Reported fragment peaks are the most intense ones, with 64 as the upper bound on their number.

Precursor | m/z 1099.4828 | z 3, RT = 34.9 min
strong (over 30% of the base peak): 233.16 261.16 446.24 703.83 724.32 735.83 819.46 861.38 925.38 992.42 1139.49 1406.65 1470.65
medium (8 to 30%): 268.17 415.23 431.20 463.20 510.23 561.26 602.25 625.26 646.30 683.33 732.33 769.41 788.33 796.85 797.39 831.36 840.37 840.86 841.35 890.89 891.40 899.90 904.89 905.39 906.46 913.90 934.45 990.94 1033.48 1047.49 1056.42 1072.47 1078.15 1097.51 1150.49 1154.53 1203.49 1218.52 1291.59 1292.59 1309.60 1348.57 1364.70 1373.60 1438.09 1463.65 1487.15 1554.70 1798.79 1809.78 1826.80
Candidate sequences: {"FIVNEGHHYGHGDESFPGLFMHYDTSM(+15.99)R": "confident, 99%"}
Elemental formula: C147H202N40O44S2 | Bond coverage: 18 of 27 | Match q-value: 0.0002 | Protein: Larval serum protein 2 (Lsp2, Q24388)
Interpreted peaks:
233.16	a2
261.16	b2
268.17	internal PGL
415.23	internal FPGL
431.20	y7-CH4SO++
446.24	y4-CH4SO
463.20	y7++
510.23	y4
561.26	y5-CH4SO
602.25	y9++
625.26	y5
646.30	b11++
683.33	internal PGLFMH
703.83	y12-CH4SO++
724.32	y6-CH4SO
732.33	b13++
735.83	y12++
788.33	y6
796.85	b14++
797.39	b7
831.36	b15-H2O++
840.37	b15++
840.86	b15++ iso1
861.38	y7-CH4SO
904.89	b16-H2O++
905.39	b16-NH3++
906.46	a8
913.90	b16++
925.38	y7
934.45	b8
990.94	b18++
992.42	y8-CH4SO
1047.49	b19++
1056.42	y8
1078.15	precursor-CH4SO+++
1097.51	b9
1139.49	y9-CH4SO
1154.53	b10
1203.49	y9
1291.59	b11
1292.59	b11 iso1
1309.60	y11-CH4SO
1373.60	y11
1406.65	y12-CH4SO
1463.65	b13
1470.65	y12
1798.79	a16
1809.78	b16-NH3
1826.80	b16

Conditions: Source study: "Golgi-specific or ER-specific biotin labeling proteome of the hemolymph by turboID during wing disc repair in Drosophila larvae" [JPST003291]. Species of origin: Drosophila melanogaster. Sample conditions: material: larval hemolymph; genotype: fat body Mgat2-V5-TurboID (Golgi-targeted); treatment: wing disc ablation. Digestion enzyme: trypsin. The fragmentation method was HCD, and the measurements were made on Q Exactive.